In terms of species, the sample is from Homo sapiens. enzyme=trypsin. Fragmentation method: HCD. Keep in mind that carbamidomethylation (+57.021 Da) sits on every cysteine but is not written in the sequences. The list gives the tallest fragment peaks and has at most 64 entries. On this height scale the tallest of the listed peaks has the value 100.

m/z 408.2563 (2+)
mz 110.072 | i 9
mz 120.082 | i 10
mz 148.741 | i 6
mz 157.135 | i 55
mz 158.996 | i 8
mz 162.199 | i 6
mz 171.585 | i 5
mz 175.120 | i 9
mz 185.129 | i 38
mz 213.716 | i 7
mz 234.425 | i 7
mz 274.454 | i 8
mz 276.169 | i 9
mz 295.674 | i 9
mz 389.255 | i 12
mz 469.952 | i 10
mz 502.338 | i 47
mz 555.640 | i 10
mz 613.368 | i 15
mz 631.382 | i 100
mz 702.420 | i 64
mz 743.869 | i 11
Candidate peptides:
- LAQ[Deamidated]IITR: 0.50
- LAQ[Deamidated]LITR: 0.50
Precursor neutral mass: 814.498 Da
What each peak is (top candidate): 157.135 a2 | 175.120 y1 | 185.129 b2 | 276.169 y2 | 389.255 y3 | 502.338 y4 | 613.368 y5-H2O | 631.382 y5 | 702.420 y6